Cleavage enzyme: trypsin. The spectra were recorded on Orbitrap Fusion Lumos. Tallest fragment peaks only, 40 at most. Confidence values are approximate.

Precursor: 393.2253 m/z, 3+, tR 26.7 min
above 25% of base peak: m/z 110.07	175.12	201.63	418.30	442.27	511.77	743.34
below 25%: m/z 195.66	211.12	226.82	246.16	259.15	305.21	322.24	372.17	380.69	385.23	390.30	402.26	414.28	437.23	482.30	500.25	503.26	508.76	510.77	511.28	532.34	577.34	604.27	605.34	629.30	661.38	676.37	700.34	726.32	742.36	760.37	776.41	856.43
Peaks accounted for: 175.12 (y1); 402.26 (y3); 201.63 (y3 2+); 259.15 (y4 2+); 760.37 (y6); 380.69 (y6 2+); 418.30 (b1); 532.34 (b2); 661.38 (b3); 776.41 (b4); 385.23 (y3-NH3); 500.25 (y4-NH3); 629.30 (y5-NH3); 742.36 (y6-H2O); 743.34 (y6-NH3); 372.17 (y6-NH3 2+); 390.30 (a1); 305.21 (cleaved tag)
Top candidate: [TMTpro]-INEDARR
How sure: 95%
Formula: C42[13C]7H85N15[15N]2O16
Theoretical neutral mass: 1176.6536 Da
Matched intensity: 52%
Bonds covered: 5 of 6
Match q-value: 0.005
Order not shown by the fragments: A5-R6